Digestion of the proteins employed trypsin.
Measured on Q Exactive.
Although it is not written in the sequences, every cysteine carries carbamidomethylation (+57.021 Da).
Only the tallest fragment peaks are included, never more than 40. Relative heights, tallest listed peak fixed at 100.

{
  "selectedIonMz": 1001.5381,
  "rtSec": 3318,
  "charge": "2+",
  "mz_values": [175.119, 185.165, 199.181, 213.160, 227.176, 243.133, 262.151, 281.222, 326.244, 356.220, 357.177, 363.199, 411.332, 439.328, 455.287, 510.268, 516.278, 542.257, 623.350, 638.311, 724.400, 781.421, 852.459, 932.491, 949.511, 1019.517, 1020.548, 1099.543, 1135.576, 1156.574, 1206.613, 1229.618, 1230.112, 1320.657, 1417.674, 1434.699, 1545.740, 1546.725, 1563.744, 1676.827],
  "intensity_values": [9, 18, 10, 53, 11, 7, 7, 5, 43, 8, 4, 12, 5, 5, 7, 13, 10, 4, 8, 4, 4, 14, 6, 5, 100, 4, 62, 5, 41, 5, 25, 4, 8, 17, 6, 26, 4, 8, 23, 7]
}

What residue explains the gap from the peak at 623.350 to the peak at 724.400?
The two peaks differ by 101.050; this matches threonine (T), residue mass 101.048.

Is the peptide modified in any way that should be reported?
Nope.

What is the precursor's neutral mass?
2001.062 Da; that is (m/z − 1.00728) times 2.

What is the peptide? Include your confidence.
LVLLENNADAPAGTLFTSR
Reliability: firm, 99%
Close rivals: none in contention

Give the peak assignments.
175.119  y1 +R
262.151  y2 +S
363.199  y3 +T
510.268  y4 +F
623.350  y5 +L
724.400  y6 +T
781.421  y7 +G
852.459  y8 +A
949.511  y9 +P
1020.548  y10 +A
1135.576  y11 +D
1206.613  y12 +A
1320.657  y13 +N
1434.699  y14 +N
1563.744  y15 +E
1676.827  y16 +L
213.160  b2 +LV
326.244  b3 +L
439.328  b4 +L
932.491  y9-NH3
1417.674  y14-NH3
1545.740  y15-H2O
1546.725  y15-NH3
185.165  a2
411.332  a4
199.181  int. LL-CO
227.176  int. LL
243.133  int. LE
356.220  int. LLE
357.177  int. LEN
455.287  int. VLLE

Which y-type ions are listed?
y1, y2, y3, y4, y5, y6, y7, y8, y9, y10, y11, y12, y13, y14, y15 and y16.

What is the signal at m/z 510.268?
That's y4 at m/z 510.268, in other words the last 4 residues (FTSR), charge 1+.